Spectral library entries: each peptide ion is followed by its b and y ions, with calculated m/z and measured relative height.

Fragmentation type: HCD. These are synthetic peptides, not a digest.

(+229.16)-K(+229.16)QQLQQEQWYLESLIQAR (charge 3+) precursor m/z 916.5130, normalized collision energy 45
	175.1190; 64 [y(1)]
	246.1561; 15 [y(2)]
	294.2177; 15 [b(1)^2]
	358.2470; 37 [b(2)^2]
	374.2146; 18 [y(3)]
	422.2763; 100 [b(3)^2]
	478.8183; 50 [b(4)^2]
	542.8476; 72 [b(5)^2]
	587.4281; 41 [b(1)]
	600.3828; 12 [y(5)]
	606.8769; 39 [b(6)^2]
	671.3982; 42 [b(7)^2]
	687.4148; 49 [y(6)]
	715.4867; 27 [b(2)]
	735.4275; 30 [b(8)^2]
	816.4574; 29 [y(7)]
	828.4671; 3 [b(9)^2]
	843.5453; 40 [b(3)]
	909.9988; 1 [b(10)^2]
	929.5414; 38 [y(8)]
	956.6293; 22 [b(4)]
	1074.5781; 2 [b(13)^2]
	1084.6879; 17 [b(5)]
	1092.6047; 36 [y(9)]
	1187.6622; 3 [b(15)^2]
	1212.7465; 6 [b(6)]
	1278.6841; 15 [y(10)]
	1341.7891; 6 [b(7)]
	1406.7427; 6 [y(11)]
	1535.7853; 4 [y(12)]
	1663.8439; 2 [y(13)]

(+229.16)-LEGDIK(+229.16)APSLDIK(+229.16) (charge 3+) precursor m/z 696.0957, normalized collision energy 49
	343.2543; 41 [b(1)]
	376.2757; 54 [y(1)]
	472.2969; 27 [b(2)]
	489.3598; 63 [y(2)]
	529.3184; 9 [b(3)]
	557.8472; 17 [b(6)^2]
	593.3658; 4 [b(7)^2]
	604.3867; 12 [y(3)]
	644.3453; 100 [b(4)]
	685.4082; 1 [b(9)^2]
	717.4708; 3 [y(4)]
	721.9709; 1 [y(9)^2]
	757.4293; 13 [b(5)]
	799.4637; 4 [b(11)^2]
	804.5028; 4 [y(5)]
	901.5556; 14 [y(6)]
	972.5927; 4 [y(7)]
	1114.6873; 2 [b(6)]

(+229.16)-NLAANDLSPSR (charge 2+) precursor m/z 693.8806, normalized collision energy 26
	175.1190; 10 [y(1)]
	344.2131; 21 [b(1)]
	359.2037; 7 [y(3)]
	446.2358; 7 [y(4)]
	457.2972; 19 [b(2)]
	528.3343; 14 [b(3)]
	559.3198; 100 [y(5)]
	599.3714; 5 [b(4)]
	674.3468; 3 [y(6)]
	713.4144; 3 [b(5)]
	788.3897; 2 [y(7)]
	828.4413; 98 [b(6)]
	859.4268; 10 [y(8)]
	930.4639; 20 [y(9)]
	941.5254; 12 [b(7)]
	1028.5574; 23 [b(8)]
	1043.5480; 13 [y(10)]
	1212.6422; 7 [b(10)]

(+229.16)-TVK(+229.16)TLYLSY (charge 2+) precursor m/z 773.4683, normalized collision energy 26
	182.0812; 1 [y(1)]
	269.1132; 5 [y(2)]
	331.2179; 3 [b(1)]
	382.1973; 1 [y(3)]
	430.2863; 3 [b(2)]
	444.7996; 5 [b(4)^2]
	501.3416; 27 [b(5)^2]
	545.2606; 1 [y(4)]
	582.8733; 60 [b(6)^2]
	639.4153; 100 [b(7)^2]
	682.9313; 74 [b(8)^2]
	787.5442; 2 [b(3)]
	888.5919; 1 [b(4)]
	1001.6760; 4 [b(5)]
	1116.6503; 3 [y(7)]
	1164.7393; 3 [b(6)]
	1215.7186; 2 [y(8)]
	1277.8234; 2 [b(7)]

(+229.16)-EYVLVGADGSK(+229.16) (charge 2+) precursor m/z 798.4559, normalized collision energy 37
	359.2128; 64 [b(1)]
	376.2757; 23 [y(1)]
	463.3078; 11 [y(2)]
	520.3292; 100 [y(3)]
	522.2761; 83 [b(2)]
	621.3445; 100 [b(3)]
	635.3562; 21 [y(4)]
	706.3933; 17 [y(5)]
	734.4286; 92 [b(4)]
	763.4147; 84 [y(6)]
	833.4970; 41 [b(5)]
	862.4832; 44 [y(7)]
	890.5185; 15 [b(6)]
	961.5556; 8 [b(7)]
	975.5672; 37 [y(8)]
	1074.6356; 14 [y(9)]
	1076.5825; 23 [b(8)]
	1133.6040; 3 [b(9)]
	1220.6360; 3 [b(10)]
	1237.6990; 13 [y(10)]

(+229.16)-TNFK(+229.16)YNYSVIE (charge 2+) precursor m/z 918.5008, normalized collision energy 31
	261.1445; 5 [y(2)]
	331.2179; 5 [b(1)]
	445.2608; 3 [b(2)]
	556.8289; 5 [b(5)^2]
	592.3292; 3 [b(3)]
	613.8503; 22 [b(6)^2]
	695.3820; 32 [b(7)^2]
	738.8980; 100 [b(8)^2]
	788.4322; 88 [b(9)^2]
	844.9742; 52 [b(10)^2]
	949.5871; 3 [b(4)]
	1112.6505; 3 [b(5)]
	1226.6934; 3 [b(6)]
	1244.6724; 2 [y(8)]
	1389.7567; 3 [b(7)]
	1391.7408; 3 [y(9)]
	1476.7887; 4 [b(8)]
	1505.7838; 2 [y(10)]
	1575.8572; 2 [b(9)]

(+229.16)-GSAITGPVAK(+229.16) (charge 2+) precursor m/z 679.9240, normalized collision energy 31
	287.1917; 12 [b(1)]
	374.2237; 17 [b(2)]
	376.2757; 47 [y(1)]
	445.2608; 48 [b(3)]
	447.3128; 36 [y(2)]
	558.3448; 89 [b(4)]
	643.4340; 47 [y(4)]
	659.3926; 64 [b(5)]
	700.4555; 79 [y(5)]
	716.4140; 42 [b(6)]
	801.5032; 100 [y(6)]
	912.5352; 25 [b(8)]
	914.5872; 24 [y(7)]
	983.5723; 26 [b(9)]
	985.6243; 15 [y(8)]
	1072.6564; 13 [y(9)]

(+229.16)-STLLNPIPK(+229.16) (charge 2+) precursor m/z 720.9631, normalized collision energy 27
	317.2022; 7 [b(1)]
	376.2757; 7 [y(1)]
	418.2499; 5 [b(2)]
	473.3285; 100 [y(2)]
	531.3340; 20 [b(3)]
	586.4125; 3 [y(3)]
	644.4180; 38 [b(4)]
	683.4653; 47 [y(4)]
	758.4610; 64 [b(5)]
	797.5082; 26 [y(5)]
	855.5137; 7 [b(6)]
	910.5923; 10 [y(6)]
	968.5978; 51 [b(7)]
	1023.6764; 2 [y(7)]
	1124.7241; 4 [y(8)]

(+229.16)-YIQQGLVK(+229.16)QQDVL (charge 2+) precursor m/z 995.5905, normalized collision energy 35
	231.1703; 8 [y(2)]
	393.2336; 64 [b(1)]
	506.3176; 39 [b(2)]
	634.3762; 32 [b(3)]
	694.9370; 20 [b(8)^2]
	758.9662; 17 [b(9)^2]
	762.4348; 19 [b(4)]
	819.4562; 18 [b(5)]
	822.9955; 13 [b(10)^2]
	880.5090; 100 [b(11)^2]
	930.0432; 14 [b(12)^2]
	932.5403; 27 [b(6)]
	959.5723; 28 [y(6)]
	1031.6086; 21 [b(7)]
	1058.6407; 11 [y(7)]
	1171.7247; 4 [y(8)]
	1228.7462; 20 [y(9)]
	1356.8048; 9 [y(10)]
	1388.8666; 3 [b(8)]
	1484.8634; 10 [y(11)]
	1597.9475; 6 [y(12)]

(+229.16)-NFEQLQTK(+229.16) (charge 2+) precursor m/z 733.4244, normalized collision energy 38
	344.2131; 94 [b(1)]
	376.2757; 84 [y(1)]
	477.3234; 88 [y(2)]
	491.2816; 41 [b(2)]
	605.3820; 62 [y(3)]
	620.3242; 95 [b(3)]
	718.4661; 47 [y(4)]
	748.3827; 100 [b(4)]
	846.5247; 34 [y(5)]
	861.4668; 47 [b(5)]
	975.5672; 23 [y(6)]
	989.5254; 40 [b(6)]
	1090.5730; 9 [b(7)]
	1122.6356; 16 [y(7)]